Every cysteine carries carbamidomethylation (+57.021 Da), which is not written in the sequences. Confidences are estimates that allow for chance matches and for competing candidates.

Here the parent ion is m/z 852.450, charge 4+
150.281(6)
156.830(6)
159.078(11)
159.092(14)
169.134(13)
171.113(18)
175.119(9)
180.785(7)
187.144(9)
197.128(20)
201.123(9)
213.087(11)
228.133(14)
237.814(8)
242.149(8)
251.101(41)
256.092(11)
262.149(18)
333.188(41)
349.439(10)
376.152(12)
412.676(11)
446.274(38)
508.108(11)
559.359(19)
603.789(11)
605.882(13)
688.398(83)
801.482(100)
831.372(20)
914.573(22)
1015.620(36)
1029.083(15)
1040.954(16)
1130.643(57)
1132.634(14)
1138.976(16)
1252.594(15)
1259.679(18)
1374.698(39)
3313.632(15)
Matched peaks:
- 175.12: y_1 +R
- 262.15: y_2 +S
- 333.19: y_3 +A
- 446.27: y_4 +L
- 559.36: y_5 +I
- 688.40: y_6 +E
- 801.48: y_7 +I
- 914.57: y_8 +L
- 1259.68: b_10
- 159.08: internal-GT
- 228.13: internal-VQ
Suggested sequence: (+42.01)-TVLYDVQELRRAMKGAGTDEGCLIEILASR (good)
Modified residues: acetylation on the N-terminus; Molecular formula: C145H244N42O48S2; Calculated monoisotopic mass: 3405.7385 Da; Backbone bonds with an ion: 9 of 29; Protein match: Annexin A4 (ANXA4, P09525); Protein positions: 87-116; Observed mass: 3405.771 Da; Order not shown by the fragments: T1-R10, R11-C22

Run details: Species sampled: Homo sapiens. Sample conditions: material: monocyte culture supernatant (secretome); method: SDS-PAGE in-gel digest, nanoLC-MS/MS Q Exactive HCD, label-free. Fragmentation was carried out by HCD.